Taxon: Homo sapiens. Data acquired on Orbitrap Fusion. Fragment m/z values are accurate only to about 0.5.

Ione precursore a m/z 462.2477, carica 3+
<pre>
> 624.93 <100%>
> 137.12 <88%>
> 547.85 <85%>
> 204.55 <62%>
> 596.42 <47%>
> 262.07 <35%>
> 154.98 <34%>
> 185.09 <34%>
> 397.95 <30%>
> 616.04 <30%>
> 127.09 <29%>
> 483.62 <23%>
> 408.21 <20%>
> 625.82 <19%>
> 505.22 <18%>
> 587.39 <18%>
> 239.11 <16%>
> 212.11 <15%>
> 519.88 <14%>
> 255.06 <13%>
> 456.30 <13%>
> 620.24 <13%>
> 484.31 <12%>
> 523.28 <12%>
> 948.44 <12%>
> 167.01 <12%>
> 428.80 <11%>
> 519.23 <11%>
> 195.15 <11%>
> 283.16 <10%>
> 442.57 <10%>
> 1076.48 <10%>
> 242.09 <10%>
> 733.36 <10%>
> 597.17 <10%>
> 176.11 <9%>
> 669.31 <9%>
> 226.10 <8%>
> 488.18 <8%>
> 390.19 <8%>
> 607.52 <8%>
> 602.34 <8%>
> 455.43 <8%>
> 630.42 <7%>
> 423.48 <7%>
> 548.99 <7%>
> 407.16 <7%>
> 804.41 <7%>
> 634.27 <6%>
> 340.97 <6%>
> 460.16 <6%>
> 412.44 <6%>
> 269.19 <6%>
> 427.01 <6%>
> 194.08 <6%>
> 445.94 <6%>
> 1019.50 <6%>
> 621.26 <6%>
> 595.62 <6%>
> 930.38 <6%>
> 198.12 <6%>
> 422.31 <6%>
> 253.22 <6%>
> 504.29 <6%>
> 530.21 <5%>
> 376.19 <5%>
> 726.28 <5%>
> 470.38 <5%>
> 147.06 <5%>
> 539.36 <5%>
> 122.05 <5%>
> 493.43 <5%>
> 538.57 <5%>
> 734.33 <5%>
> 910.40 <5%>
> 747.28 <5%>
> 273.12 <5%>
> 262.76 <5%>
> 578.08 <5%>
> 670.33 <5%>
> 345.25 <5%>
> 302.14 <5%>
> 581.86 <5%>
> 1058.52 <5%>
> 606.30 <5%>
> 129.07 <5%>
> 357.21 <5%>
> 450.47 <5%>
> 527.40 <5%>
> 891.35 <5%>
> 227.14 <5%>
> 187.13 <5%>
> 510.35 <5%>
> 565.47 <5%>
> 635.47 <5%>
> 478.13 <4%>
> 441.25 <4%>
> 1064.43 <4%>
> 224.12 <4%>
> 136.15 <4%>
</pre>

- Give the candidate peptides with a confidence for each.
  K[+8.0142]GPGAGSALDDGR[+10.0083]R[+10.0083]
Certainty: 0.99

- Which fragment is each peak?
  y1 (185.09); y3 (408.21); y3++ (204.55); y4 (523.28); y4++ (262.07); y8++ (455.43); y9++ (483.62); y10++ (519.23); y11++ (547.85); y12++ (596.42); y12+++ (397.95); y13++ (624.93); b2 (194.08); b6++ (239.11); b8 (634.27); b9 (747.28); y1-H2O (167.01); y3-H2O (390.19); y4-H2O (505.22); y5-H2O (620.24); y6-H2O (733.36); y12-H2O++ (587.39); b2-H2O or y2++ (176.11); precursor-H2O+++ (456.30)

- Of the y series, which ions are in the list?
  y1, y3, y4, y8, y9, y10, y11, y12 and y13.

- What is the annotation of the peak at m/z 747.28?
  The ion observed at m/z 747.28 is b9. It represents the first 9 residues (KGPGAGSAL), charge 1+.

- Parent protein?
  AP-2 complex subunit alpha-1 (AP2A1, O95782), residues 620 to 633.